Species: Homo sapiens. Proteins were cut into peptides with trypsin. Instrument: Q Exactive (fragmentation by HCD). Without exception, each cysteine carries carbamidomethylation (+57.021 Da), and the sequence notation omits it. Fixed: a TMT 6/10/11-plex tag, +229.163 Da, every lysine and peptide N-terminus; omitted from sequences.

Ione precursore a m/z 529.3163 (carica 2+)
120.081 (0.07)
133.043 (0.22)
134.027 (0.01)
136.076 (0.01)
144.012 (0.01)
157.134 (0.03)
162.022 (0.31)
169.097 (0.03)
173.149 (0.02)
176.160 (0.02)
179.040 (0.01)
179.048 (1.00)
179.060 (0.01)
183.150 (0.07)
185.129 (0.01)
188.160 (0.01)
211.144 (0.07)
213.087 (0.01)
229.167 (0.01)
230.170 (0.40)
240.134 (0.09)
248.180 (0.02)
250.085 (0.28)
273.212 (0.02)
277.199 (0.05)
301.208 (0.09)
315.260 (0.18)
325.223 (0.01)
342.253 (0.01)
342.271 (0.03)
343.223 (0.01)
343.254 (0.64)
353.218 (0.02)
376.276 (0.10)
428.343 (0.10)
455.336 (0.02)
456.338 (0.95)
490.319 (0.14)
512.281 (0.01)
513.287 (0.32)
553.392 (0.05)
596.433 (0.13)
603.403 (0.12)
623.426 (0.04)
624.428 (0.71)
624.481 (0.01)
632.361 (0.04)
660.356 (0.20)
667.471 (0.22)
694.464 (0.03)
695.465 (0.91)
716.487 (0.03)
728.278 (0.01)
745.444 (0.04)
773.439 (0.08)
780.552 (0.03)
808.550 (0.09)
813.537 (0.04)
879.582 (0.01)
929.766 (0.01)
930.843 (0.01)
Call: LLPAALAC - 99%
Chemical formula: C45[13C]4H85N10[15N]O12S | Calculated mass: 1056.6204 Da | Error: -2.3 ppm | From protein: Mesothelin (MSLN, Q13421) | Protein positions: 162-169 | Peptide ends: one end was not made by the enzyme
Peaks accounted for: 179.05 [y1]; 250.09 [y2]; 343.25 [b1]; 456.34 [b2]; 553.39 [b3]; 624.43 [b4]; 695.47 [b5]; 808.55 [b6]; 879.58 [b7]; 315.26 [a1]; 428.34 [a2]; 596.43 [a4]; 667.47 [a5]; 780.55 [a6]; 157.13 [internal-AL-CO]; 169.10 [internal-PA]; 183.15 [internal-LP-CO]; 185.13 [internal-AL]; 211.14 [internal-LP]; 240.13 [internal-PAA]; 353.22 [internal-LPAA]; 133.04 [imm C(cam)]; 230.17 [intact tag]